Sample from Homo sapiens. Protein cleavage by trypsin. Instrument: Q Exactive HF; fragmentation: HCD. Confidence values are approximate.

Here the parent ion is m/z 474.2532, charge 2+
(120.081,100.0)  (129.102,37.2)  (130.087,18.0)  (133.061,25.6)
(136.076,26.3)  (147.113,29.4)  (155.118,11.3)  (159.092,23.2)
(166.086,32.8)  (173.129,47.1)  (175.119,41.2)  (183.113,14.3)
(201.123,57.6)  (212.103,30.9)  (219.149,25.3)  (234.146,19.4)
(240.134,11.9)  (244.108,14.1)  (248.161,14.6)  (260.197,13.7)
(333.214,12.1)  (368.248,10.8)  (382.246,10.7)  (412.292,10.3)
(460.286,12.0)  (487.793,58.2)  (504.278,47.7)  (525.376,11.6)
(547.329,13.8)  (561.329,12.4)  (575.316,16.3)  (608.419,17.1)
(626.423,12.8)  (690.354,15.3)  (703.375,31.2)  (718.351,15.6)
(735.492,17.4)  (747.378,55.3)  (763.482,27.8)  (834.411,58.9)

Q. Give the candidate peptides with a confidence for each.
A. LSGWGNVSK
Certainty: 0.99

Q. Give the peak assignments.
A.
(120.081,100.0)[unknown]  (129.102,37.2)[y1-H2O]  (130.087,18.0)[y1-NH3]  (133.061,25.6)[unknown]
(136.076,26.3)[unknown]  (147.113,29.4)[y1]  (155.118,11.3)[unknown]  (159.092,23.2)[immonium W]
(166.086,32.8)[unknown]  (173.129,47.1)[a2]  (175.119,41.2)[unknown]  (183.113,14.3)[b2-H2O]
(201.123,57.6)[b2]  (212.103,30.9)[unknown]  (219.149,25.3)[unknown]  (234.146,19.4)[y2]
(240.134,11.9)[b3-H2O]  (244.108,14.1)[unknown]  (248.161,14.6)[unknown]  (260.197,13.7)[unknown]
(333.214,12.1)[y3]  (368.248,10.8)[unknown]  (382.246,10.7)[unknown]  (412.292,10.3)[unknown]
(460.286,12.0)[unknown]  (487.793,58.2)[unknown]  (504.278,47.7)[y5]  (525.376,11.6)[unknown]
(547.329,13.8)[unknown]  (561.329,12.4)[unknown]  (575.316,16.3)[unknown]  (608.419,17.1)[unknown]
(626.423,12.8)[unknown]  (690.354,15.3)[y6]  (703.375,31.2)[unknown]  (718.351,15.6)[unknown]
(735.492,17.4)[unknown]  (747.378,55.3)[y7]  (763.482,27.8)[unknown]  (834.411,58.9)[y8]

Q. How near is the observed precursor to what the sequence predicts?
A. Using the theoretical m/z of 474.2509, one obtains an error of +4.9 ppm.

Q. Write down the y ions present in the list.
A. y1, y2, y3, y5, y6, y7 and y8.

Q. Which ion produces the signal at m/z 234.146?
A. Identity of m/z 234.146: y2 - the last 2 residues (SK), charge 1+.